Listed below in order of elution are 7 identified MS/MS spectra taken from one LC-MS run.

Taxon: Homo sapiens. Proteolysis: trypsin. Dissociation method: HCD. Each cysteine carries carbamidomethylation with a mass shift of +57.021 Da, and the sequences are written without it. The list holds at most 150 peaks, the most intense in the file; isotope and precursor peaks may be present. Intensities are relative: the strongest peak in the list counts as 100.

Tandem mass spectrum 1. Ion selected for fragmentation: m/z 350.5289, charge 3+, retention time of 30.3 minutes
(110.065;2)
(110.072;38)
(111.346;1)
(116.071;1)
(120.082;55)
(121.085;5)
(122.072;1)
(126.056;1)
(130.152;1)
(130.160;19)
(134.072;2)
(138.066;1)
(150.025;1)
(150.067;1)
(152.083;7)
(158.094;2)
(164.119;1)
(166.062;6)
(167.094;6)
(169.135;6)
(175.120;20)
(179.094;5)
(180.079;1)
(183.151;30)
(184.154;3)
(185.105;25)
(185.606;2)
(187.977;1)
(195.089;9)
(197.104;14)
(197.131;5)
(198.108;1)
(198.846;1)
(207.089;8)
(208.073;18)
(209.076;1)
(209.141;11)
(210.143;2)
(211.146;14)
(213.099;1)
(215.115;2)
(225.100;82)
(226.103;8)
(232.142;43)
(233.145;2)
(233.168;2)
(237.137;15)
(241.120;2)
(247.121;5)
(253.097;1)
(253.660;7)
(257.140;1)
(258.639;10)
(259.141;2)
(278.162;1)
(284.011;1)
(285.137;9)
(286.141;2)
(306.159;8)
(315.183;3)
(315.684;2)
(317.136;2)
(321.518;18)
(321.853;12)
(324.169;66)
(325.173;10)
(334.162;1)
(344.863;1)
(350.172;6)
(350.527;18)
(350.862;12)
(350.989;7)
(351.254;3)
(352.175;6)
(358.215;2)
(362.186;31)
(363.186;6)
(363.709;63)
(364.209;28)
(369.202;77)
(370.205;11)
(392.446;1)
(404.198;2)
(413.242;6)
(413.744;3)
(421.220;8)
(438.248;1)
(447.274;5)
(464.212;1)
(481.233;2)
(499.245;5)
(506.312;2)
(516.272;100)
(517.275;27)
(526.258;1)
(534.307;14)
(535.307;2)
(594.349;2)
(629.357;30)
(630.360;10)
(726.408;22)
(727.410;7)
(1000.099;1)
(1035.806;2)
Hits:
  SHVPIFHGR (confidence 0.99)
Elemental formula: C48H72N16O11; Intensity explained: 86%
Peaks accounted for:
110.07 → Imm-H
120.08 → Imm-F
121.09 → Imm-F isotope
158.09 → y1-NH3
167.09 → internal HG-CO
169.14 → internal VP-CO
175.12 → y1
183.15 → internal PI-CO
184.15 → internal PI-CO isotope
185.11 → y3++
185.61 → y3++ isotope
195.09 → internal HG
197.10 → a2
197.13 → internal VP
198.11 → a2 isotope
207.09 → b2-H2O
209.14 → internal HV-CO
210.14 → internal HV-CO isotope
211.15 → internal PI
215.12 → y2-NH3
225.10 → b2
226.10 → b2 isotope
232.14 → y2
233.15 → y2 isotope
237.14 → internal HV
257.14 → internal FH-CO
258.64 → y4++
259.14 → y4++ isotope
285.14 → internal FH
286.14 → internal FH isotope
306.16 → b3-H2O
315.18 → y5++
321.52 → y8+++
321.85 → y8+++ isotope
324.17 → b3
325.17 → b3 isotope
350.53 → precursor+++
350.86 → precursor+++ isotope
352.18 → y3-NH3
358.22 → internal PIF
363.71 → y6++
364.21 → y6++ isotope
369.20 → y3
370.21 → y3 isotope
413.24 → y7++
413.74 → y7++ isotope
421.22 → b4
447.27 → internal HVPI
499.25 → y4-NH3
506.31 → a5
516.27 → y4
517.28 → y4 isotope
534.31 → b5
535.31 → b5 isotope
629.36 → y5
630.36 → y5 isotope
726.41 → y6
727.41 → y6 isotope

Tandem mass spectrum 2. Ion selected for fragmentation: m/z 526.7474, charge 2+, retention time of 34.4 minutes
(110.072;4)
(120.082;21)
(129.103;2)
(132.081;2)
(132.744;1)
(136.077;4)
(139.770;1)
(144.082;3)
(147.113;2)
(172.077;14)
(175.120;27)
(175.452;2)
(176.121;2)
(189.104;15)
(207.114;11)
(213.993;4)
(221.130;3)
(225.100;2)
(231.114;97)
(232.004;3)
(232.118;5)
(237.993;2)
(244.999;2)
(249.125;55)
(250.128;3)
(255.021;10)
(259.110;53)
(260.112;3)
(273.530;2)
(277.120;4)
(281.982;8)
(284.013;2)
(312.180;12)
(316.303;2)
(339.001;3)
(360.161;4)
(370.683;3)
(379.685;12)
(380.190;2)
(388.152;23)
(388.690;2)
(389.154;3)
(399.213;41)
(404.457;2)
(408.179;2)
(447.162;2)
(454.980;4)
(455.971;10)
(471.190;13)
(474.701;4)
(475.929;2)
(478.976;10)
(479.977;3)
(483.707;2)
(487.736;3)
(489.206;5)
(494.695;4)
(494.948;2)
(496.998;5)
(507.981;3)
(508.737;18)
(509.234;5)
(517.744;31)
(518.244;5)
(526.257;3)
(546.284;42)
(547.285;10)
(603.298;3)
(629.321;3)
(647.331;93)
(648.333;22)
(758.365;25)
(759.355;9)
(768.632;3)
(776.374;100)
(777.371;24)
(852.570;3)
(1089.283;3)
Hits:
  [Acetyl]-SFETFSHR (confidence 0.99)
Elemental formula: C47H65N13O15; Intensity explained: 67%
Peaks accounted for:
110.07 → Imm-H
120.08 → Imm-F
175.12 → y1
225.10 → internal SH
249.13 → a2
250.13 → a2 isotope
259.11 → b2-H2O
260.11 → b2-H2O isotope
277.12 → b2
312.18 → y2
379.69 → y6-H2O++
380.19 → y6-H2O++ isotope
388.15 → b3-H2O
388.69 → y6++
389.15 → b3-H2O isotope
399.21 → y3
489.21 → b4-H2O
517.74 → precursor-H2O++
518.24 → precursor-H2O++ isotope
546.28 → y4
547.29 → y4 isotope
629.32 → y5-H2O
647.33 → y5
648.33 → y5 isotope
758.37 → y6-H2O
759.36 → y6-NH3
776.37 → y6
777.37 → y6 isotope

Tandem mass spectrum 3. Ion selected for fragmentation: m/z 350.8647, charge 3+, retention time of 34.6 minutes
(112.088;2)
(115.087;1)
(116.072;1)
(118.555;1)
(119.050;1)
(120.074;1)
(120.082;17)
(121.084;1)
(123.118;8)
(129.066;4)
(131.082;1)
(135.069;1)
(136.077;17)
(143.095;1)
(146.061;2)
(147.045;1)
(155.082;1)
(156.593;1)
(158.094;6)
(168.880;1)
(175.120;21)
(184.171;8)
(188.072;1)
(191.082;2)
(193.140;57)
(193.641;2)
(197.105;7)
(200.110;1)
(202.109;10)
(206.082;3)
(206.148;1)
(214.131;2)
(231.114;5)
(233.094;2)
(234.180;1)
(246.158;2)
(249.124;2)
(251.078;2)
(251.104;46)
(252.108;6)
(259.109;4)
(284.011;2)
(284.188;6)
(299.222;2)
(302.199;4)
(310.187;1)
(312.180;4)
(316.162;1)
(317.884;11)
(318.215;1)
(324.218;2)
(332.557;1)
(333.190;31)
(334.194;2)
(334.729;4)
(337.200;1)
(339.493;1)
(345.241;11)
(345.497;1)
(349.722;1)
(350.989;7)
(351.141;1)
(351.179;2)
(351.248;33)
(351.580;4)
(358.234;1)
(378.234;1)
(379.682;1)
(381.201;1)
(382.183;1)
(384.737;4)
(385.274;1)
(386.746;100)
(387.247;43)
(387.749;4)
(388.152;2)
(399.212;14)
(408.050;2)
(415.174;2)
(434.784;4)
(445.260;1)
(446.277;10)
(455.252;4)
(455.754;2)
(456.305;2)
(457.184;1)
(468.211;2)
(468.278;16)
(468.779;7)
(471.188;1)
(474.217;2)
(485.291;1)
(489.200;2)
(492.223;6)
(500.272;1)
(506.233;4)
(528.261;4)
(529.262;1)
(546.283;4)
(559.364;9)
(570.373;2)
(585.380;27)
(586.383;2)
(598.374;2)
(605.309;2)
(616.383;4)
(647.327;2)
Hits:
  DYGRIISAR (confidence 0.99)
Elemental formula: C45H75N15O14; Intensity explained: 49%
Peaks accounted for:
112.09 → Imm-R-NH3
136.08 → Imm-Y
158.09 → y1-NH3
175.12 → y1
214.13 → internal GR
246.16 → y2
251.10 → a2
252.11 → a2 isotope
316.16 → y3-NH3
333.19 → y3
334.19 → y3 isotope
358.23 → y6++
378.23 → y7-NH3++
386.75 → y7++
387.25 → y7++ isotope
387.75 → y7++ 2nd isotope
446.28 → y4
468.28 → y8++
468.78 → y8++ isotope
474.22 → b4-H2O
492.22 → b4
559.36 → y5
605.31 → b5

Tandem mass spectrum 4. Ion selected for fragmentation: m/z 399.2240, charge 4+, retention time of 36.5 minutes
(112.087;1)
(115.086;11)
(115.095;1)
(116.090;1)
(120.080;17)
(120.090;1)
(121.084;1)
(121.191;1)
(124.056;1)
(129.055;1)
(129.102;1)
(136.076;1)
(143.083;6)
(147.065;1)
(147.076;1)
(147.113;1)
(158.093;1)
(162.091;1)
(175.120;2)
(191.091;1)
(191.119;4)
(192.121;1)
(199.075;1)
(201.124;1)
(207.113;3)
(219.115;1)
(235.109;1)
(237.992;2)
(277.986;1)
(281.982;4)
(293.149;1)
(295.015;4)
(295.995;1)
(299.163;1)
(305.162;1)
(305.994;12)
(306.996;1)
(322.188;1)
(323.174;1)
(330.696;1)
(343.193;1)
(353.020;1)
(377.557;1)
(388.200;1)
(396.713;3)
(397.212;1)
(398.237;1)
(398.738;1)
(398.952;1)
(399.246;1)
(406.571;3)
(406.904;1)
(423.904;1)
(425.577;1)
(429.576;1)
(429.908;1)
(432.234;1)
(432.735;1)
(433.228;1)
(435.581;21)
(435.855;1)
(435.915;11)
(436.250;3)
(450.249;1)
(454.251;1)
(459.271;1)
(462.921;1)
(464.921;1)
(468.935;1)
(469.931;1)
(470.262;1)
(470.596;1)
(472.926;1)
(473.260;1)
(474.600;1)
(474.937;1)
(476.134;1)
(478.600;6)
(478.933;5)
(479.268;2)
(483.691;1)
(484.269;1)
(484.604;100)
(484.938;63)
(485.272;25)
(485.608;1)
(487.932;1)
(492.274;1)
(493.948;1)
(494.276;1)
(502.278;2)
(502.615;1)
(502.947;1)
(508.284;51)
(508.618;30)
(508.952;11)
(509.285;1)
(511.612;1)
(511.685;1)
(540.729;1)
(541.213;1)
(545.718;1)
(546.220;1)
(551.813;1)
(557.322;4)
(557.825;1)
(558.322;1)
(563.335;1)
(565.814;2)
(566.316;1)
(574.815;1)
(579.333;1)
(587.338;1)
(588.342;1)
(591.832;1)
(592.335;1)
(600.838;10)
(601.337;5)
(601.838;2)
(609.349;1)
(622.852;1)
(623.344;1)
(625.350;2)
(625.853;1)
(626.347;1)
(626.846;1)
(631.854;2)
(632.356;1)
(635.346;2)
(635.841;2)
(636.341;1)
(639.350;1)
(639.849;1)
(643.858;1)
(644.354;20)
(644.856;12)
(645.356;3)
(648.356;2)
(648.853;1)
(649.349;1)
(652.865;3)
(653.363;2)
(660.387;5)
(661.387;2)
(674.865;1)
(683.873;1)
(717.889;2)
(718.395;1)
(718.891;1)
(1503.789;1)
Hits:
  AAFSSGRTRPLQFR (confidence 0.99)
Elemental formula: C70H112N24O19; Intensity explained: 81%
Peaks accounted for:
112.09 → Imm-R-NH3
115.09 → a2
116.09 → a2 isotope
120.08 → Imm-F
121.08 → Imm-F isotope
143.08 → b2
158.09 → y1-NH3
175.12 → y1
191.12 → internal AF-CO
192.12 → internal AF-CO isotope
207.11 → internal FS-CO
219.12 → internal AF
235.11 → internal FS
305.16 → y2-NH3
322.19 → y2
330.70 → y5++
377.56 → y9+++
406.57 → y10+++
406.90 → y10+++ isotope
435.58 → y11+++
435.92 → y11+++ isotope
436.25 → y11+++ 2nd isotope
450.25 → y3
459.27 → y7++
484.60 → y12+++
484.94 → y12+++ isotope
485.27 → y12+++ 2nd isotope
485.61 → y12+++ 3rd isotope
508.28 → y13+++
508.62 → y13+++ isotope
508.95 → y13+++ 2nd isotope
509.29 → y13+++ 3rd isotope
557.32 → y9-NH3++
557.83 → y9-NH3++ isotope
558.32 → y9-NH3++ 2nd isotope
563.34 → y4
600.84 → y10-NH3++
601.34 → y10-NH3++ isotope
601.84 → y10-NH3++ 2nd isotope
609.35 → y10++
643.86 → y11-H2O++
644.35 → y11-NH3++
644.86 → y11-NH3++ isotope
645.36 → y11-NH3++ 2nd isotope
652.87 → y11++
653.36 → y11++ isotope
660.39 → y5
661.39 → y5 isotope
717.89 → y12-NH3++
718.40 → y12-NH3++ isotope
718.89 → y12-NH3++ 2nd isotope

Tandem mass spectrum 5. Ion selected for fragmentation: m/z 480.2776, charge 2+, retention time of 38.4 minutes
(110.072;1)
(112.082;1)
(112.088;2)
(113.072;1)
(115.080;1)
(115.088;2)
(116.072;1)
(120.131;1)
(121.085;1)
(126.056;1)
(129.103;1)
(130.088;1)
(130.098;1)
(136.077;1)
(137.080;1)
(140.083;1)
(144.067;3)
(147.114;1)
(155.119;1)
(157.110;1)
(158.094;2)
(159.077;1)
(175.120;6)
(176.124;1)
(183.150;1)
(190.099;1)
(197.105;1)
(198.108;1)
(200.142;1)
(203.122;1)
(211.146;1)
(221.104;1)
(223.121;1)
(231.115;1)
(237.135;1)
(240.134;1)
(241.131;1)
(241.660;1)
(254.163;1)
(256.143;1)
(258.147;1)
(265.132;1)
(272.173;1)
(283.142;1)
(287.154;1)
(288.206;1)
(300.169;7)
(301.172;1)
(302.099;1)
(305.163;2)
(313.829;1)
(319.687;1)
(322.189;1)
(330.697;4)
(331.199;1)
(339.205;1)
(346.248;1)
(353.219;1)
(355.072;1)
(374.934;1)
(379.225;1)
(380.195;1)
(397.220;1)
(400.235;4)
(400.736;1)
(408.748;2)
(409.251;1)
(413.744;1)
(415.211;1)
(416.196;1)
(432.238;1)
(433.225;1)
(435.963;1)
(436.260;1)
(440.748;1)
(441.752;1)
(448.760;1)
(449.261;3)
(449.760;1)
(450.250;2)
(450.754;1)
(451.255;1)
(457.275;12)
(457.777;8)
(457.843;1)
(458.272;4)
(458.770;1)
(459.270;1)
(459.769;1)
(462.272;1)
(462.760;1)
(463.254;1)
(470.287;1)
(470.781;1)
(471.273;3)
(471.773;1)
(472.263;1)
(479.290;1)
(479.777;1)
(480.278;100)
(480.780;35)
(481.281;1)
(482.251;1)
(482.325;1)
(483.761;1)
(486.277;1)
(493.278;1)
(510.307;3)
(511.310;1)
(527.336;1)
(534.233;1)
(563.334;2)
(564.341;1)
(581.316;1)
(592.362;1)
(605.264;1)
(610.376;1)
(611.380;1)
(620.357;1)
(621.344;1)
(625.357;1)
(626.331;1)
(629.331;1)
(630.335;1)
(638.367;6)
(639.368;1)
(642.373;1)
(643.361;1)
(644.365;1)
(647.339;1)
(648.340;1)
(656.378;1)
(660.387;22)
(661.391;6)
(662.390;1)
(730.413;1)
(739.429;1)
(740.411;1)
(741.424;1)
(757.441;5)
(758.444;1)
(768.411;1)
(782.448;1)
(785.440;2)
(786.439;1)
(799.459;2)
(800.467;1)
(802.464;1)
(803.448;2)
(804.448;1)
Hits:
  [Acetyl]-TRPLQFR (confidence 0.99)
Elemental formula: C43H70N14O11; Intensity explained: 79%
Peaks accounted for:
112.09 → Imm-R-NH3
116.07 → a1
144.07 → b1
157.11 → y1-H2O
158.09 → y1-NH3
175.12 → y1
176.12 → y1 isotope
183.15 → internal PL-CO
211.15 → internal PL
254.16 → internal RP
272.17 → a2
283.14 → b2-NH3
300.17 → b2
301.17 → b2 isotope
305.16 → y2-NH3
319.69 → b5++
322.19 → y2
330.70 → y5++
331.20 → y5++ isotope
339.21 → internal PLQ
380.20 → b3-NH3
397.22 → b3
400.24 → y6-NH3++
400.74 → y6-NH3++ isotope
408.75 → y6++
409.25 → y6++ isotope
432.24 → y3-H2O
433.23 → y3-NH3
450.25 → y3
451.26 → y3 isotope
471.27 → precursor-H2O++
471.77 → precursor-H2O++ isotope
480.28 → precursor++
480.78 → precursor++ isotope
481.28 → precursor++ 2nd isotope
486.28 → internal PLQF
493.28 → b4-NH3
510.31 → b4
511.31 → b4 isotope
563.33 → y4
564.34 → y4 isotope
610.38 → a5
611.38 → a5 isotope
620.36 → b5-H2O
621.34 → b5-NH3
638.37 → b5
639.37 → b5 isotope
643.36 → y5-NH3
644.37 → y5-NH3 isotope
660.39 → y5
661.39 → y5 isotope
662.39 → y5 2nd isotope
757.44 → a6
758.44 → a6 isotope
768.41 → b6-NH3
785.44 → b6
786.44 → b6 isotope
799.46 → y6-NH3
800.47 → y6-NH3 isotope

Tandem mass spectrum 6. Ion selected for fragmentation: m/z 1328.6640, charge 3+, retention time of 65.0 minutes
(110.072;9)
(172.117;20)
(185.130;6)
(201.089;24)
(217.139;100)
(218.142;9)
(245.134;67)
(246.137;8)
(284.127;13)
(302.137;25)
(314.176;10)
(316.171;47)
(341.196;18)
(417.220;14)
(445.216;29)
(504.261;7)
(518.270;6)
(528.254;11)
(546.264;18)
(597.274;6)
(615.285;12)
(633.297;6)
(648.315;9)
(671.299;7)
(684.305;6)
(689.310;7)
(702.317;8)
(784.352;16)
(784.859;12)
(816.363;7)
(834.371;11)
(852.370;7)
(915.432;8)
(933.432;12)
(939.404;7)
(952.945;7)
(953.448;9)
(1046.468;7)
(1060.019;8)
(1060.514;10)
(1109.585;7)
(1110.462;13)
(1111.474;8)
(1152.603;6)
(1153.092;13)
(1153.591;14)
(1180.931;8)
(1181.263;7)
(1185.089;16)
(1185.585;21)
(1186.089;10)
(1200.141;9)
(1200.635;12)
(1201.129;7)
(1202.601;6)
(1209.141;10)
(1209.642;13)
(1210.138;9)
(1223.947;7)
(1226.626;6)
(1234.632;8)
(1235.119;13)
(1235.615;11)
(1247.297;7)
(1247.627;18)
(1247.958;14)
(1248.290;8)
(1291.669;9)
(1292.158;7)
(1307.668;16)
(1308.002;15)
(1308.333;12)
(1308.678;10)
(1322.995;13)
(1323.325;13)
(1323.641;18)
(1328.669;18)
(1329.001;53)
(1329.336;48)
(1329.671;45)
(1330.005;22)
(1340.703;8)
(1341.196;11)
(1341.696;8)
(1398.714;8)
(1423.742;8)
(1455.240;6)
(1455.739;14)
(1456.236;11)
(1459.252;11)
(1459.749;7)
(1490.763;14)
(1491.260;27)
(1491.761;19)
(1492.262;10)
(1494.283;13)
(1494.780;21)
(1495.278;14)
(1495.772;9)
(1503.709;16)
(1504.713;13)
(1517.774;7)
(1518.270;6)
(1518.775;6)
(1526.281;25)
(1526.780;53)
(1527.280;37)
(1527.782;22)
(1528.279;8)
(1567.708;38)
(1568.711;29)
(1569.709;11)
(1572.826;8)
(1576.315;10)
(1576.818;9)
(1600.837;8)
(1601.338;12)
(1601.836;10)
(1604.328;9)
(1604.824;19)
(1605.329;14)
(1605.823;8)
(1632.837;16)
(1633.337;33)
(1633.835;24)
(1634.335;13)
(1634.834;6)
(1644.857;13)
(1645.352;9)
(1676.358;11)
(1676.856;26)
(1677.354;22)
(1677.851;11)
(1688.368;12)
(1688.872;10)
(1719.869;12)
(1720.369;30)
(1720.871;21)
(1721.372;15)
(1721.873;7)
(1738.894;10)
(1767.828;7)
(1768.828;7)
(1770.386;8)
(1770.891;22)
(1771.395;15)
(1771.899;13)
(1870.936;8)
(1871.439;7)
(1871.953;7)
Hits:
  MIAETSSGGVAANDVIVHITLHSLPFGGVGNSGM[Oxidation]GSYHGK (confidence 0.99)
Elemental formula: C172H271N49O56S2; Intensity explained: 79%
Peaks accounted for:
110.07 → Imm-H
185.13 → internal IA
201.09 → internal AE
217.14 → a2
218.14 → a2 isotope
245.13 → b2
246.14 → b2 isotope
284.13 → internal AET-H2O
302.14 → internal AET
314.18 → internal IAE
316.17 → b3
341.20 → y3
417.22 → a4
445.22 → b4
504.26 → y4
518.27 → a5
528.25 → b5-H2O
546.26 → b5
615.29 → b6-H2O
633.30 → b6
648.32 → y6
702.32 → b7-H2O
784.35 → y16++
784.86 → y16++ isotope
816.36 → b9-H2O
834.37 → b9
852.37 → y8
915.43 → b10-H2O
933.43 → b10
939.40 → y9
952.95 → y19++
953.45 → y19++ isotope
1046.47 → y11-CH4SO
1060.02 → y21++
1060.51 → y21++ isotope
1110.46 → y11
1111.47 → y11 isotope
1152.60 → b23++
1153.09 → y23-CH4SO++
1153.59 → y23-CH4SO++ isotope
1185.09 → y23++
1185.59 → y23++ isotope
1186.09 → y23++ 2nd isotope
1200.14 → b24-H2O++
1200.64 → b24-H2O++ isotope
1201.13 → b24-H2O++ 2nd isotope
1209.14 → b24++
1209.64 → b24++ isotope
1210.14 → b24++ 2nd isotope
1234.63 → y24++
1328.67 → precursor+++
1329.00 → precursor+++ isotope
1329.34 → precursor+++ 2nd isotope
1329.67 → precursor+++ 3rd isotope
1340.70 → y26++
1341.20 → y26++ isotope
1341.70 → y26++ 2nd isotope
1455.24 → y28++
1455.74 → y28++ isotope
1456.24 → y28++ 2nd isotope
1490.76 → y29++
1491.26 → y29++ isotope
1491.76 → y29++ 2nd isotope
1492.26 → y29++ 3rd isotope
1494.28 → y30-CH4SO++
1494.78 → y30-CH4SO++ isotope
1495.28 → y30-CH4SO++ 2nd isotope
1495.77 → y30-CH4SO++ 3rd isotope
1503.71 → y16-CH4SO
1504.71 → y16-CH4SO isotope
1517.77 → y30-NH3++
1518.27 → y30-NH3++ isotope
1518.78 → y30-NH3++ 2nd isotope
1526.28 → y30++
1526.78 → y30++ isotope
1527.28 → y30++ 2nd isotope
1527.78 → y30++ 3rd isotope
1567.71 → y16
1568.71 → y16 isotope
1569.71 → y16 2nd isotope
1600.84 → y33-CH4SO++
1601.34 → y33-CH4SO++ isotope
1601.84 → y33-CH4SO++ 2nd isotope
1604.33 → y32++
1604.82 → y32++ isotope
1605.33 → y32++ 2nd isotope
1605.82 → y32++ 3rd isotope
1632.84 → y33++
1633.34 → y33++ isotope
1633.84 → y33++ 2nd isotope
1634.34 → y33++ 3rd isotope
1676.36 → y34++
1676.86 → y34++ isotope
1677.35 → y34++ 2nd isotope
1677.85 → y34++ 3rd isotope
1719.87 → y35++
1720.37 → y35++ isotope
1720.87 → y35++ 2nd isotope
1721.37 → y35++ 3rd isotope
1767.83 → y18
1768.83 → y18 isotope
1770.39 → y36++
1770.89 → y36++ isotope
1771.40 → y36++ 2nd isotope
1771.90 → y36++ 3rd isotope

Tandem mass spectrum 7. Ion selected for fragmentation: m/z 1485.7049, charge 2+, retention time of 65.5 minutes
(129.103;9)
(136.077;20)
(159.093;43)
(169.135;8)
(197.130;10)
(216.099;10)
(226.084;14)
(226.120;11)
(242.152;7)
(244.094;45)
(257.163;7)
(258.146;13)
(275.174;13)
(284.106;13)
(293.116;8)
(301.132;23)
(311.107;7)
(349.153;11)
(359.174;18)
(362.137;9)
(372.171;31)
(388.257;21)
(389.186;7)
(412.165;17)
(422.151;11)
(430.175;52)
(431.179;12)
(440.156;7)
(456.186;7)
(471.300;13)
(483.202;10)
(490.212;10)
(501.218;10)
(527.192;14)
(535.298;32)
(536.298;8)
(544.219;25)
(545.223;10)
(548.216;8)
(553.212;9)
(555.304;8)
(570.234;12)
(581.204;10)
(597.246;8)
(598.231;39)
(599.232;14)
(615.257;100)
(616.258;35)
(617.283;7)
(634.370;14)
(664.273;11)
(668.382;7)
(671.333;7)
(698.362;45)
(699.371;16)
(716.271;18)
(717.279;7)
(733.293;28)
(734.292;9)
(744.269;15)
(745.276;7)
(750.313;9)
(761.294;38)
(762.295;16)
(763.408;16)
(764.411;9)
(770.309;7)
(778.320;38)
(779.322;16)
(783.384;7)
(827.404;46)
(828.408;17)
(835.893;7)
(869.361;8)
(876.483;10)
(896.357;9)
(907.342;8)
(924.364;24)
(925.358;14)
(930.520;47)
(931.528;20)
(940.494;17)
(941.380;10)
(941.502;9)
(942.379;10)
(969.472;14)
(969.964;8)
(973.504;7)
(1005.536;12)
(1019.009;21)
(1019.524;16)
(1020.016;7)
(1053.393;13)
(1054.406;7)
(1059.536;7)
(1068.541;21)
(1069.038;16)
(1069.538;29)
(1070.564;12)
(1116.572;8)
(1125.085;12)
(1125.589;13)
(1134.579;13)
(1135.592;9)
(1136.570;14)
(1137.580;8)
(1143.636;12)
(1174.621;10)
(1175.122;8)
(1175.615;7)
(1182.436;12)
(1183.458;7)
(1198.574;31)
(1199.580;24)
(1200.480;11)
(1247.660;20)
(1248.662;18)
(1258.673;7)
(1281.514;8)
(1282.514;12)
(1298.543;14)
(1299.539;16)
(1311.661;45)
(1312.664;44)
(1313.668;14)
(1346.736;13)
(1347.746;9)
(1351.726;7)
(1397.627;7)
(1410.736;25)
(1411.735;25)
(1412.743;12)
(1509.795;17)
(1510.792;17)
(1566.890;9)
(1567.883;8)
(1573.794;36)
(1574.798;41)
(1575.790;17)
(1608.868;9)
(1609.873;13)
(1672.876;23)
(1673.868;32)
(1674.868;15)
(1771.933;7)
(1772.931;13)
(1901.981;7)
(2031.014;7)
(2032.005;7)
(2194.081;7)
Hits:
  NEWNAYYEEVVYVLEEIEYM[Oxidation]IQK (confidence 0.99)
Elemental formula: C137H196N28O44S; Intensity explained: 69%
Peaks accounted for:
129.10 → y1-H2O
136.08 → Imm-Y
159.09 → Imm-W
216.10 → a2
226.08 → b2-H2O
242.15 → internal IQ
244.09 → b2
257.16 → y2-H2O
258.15 → y2-NH3
275.17 → y2
293.12 → internal YE
301.13 → internal WN
311.11 → internal YM[Oxidation]
349.15 → internal NAY
372.17 → internal WNA
388.26 → y3
389.19 → internal M[Oxidation]IQ
412.17 → b3-H2O
430.18 → b3
431.18 → b3 isotope
527.19 → b4-NH3
535.30 → y4
536.30 → y4 isotope
544.22 → b4
545.22 → b4 isotope
597.25 → b5-H2O
598.23 → b5-NH3
599.23 → b5-NH3 isotope
615.26 → b5
616.26 → b5 isotope
698.36 → y5
699.37 → y5 isotope
761.29 → b6-NH3
762.30 → b6-NH3 isotope
763.41 → y6-CH4SO
764.41 → y6-CH4SO isotope
778.32 → b6
779.32 → b6 isotope
827.40 → y6
828.41 → y6 isotope
924.36 → b7-NH3
940.49 → y7
941.38 → b7
941.50 → y7 isotope
942.38 → b7 isotope
1005.54 → y8-CH4SO
1053.39 → b8-NH3
1054.41 → b8-NH3 isotope
1069.54 → y8
1134.58 → y9-CH4SO
1135.59 → y9-CH4SO isotope
1182.44 → b9-NH3
1198.57 → y9
1199.58 → y9 isotope
1247.66 → y10-CH4SO
1248.66 → y10-CH4SO isotope
1281.51 → b10-NH3
1282.51 → b10-NH3 isotope
1298.54 → b10
1299.54 → b10 isotope
1311.66 → y10
1312.66 → y10 isotope
1313.67 → y10 2nd isotope
1346.74 → y11-CH4SO
1347.75 → y11-CH4SO isotope
1397.63 → b11
1410.74 → y11
1411.74 → y11 isotope
1412.74 → y11 2nd isotope
1509.80 → y12-CH4SO
1510.79 → y12-CH4SO isotope
1573.79 → y12
1574.80 → y12 isotope
1575.79 → y12 2nd isotope
1608.87 → y13-CH4SO
1609.87 → y13-CH4SO isotope
1672.88 → y13
1673.87 → y13 isotope
1674.87 → y13 2nd isotope
1771.93 → y14
1772.93 → y14 isotope